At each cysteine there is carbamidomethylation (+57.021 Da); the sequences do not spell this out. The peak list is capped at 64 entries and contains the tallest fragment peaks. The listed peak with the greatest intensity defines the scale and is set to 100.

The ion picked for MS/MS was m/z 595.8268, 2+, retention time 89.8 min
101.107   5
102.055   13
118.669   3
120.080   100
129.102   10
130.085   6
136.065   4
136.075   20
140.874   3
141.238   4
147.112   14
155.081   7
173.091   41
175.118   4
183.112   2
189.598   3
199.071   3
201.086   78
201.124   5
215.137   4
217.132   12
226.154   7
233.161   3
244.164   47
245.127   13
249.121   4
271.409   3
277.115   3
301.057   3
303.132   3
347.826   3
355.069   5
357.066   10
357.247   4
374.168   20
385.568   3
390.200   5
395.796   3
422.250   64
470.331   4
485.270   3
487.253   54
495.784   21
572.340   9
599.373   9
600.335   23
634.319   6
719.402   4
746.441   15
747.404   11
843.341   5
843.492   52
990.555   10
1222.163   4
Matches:
  AEFPFELIPK (99%)
Monoisotopic mass: 1189.6383 Da | Precursor mass error: +0.6 ppm | Cleavages seen: 8 of 9 | Source protein: Uncharacterized protein (AXG93_4421s1270, A0A176WGF8) | Location: 106-115 | Precursor neutral mass: 1189.639 Da | Order not shown by the fragments: A1-E2
Annotation: 101.11 imm(K) | 102.06 imm(E) | 120.08 imm(F) | 129.10 y1-H2O | 130.09 y1-NH3 | 147.11 y1 | 173.09 a2 | 201.09 b2 | 217.13 int. FP-CO | 226.15 y2-H2O | 244.16 y2 | 245.13 int. FP | 249.12 int. EF-CO | 277.12 int. EF | 357.25 y3 | 374.17 int. EFP | 390.20 int. FEL | 422.25 y7++ | 470.33 y4 | 487.25 int. PFEL | 495.78 y8++ | 599.37 y5 | 600.34 int. PFELI | 746.44 y6 | 843.49 y7 | 990.56 y8

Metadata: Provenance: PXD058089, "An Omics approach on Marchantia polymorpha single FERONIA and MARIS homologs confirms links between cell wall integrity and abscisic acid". The sample material stems from Marchantia polymorpha. Conditions of this sample: run type: fraction series; material: thallus with rhizoids; pooled conditions: Tak-1, Tak-2, Mpfer-1, Mpmri-1; extract: strong cation exchange fractionation; fraction: SCX fraction 7. The enzyme used for digestion was trypsin. Measured on Q Exactive Plus (HCD).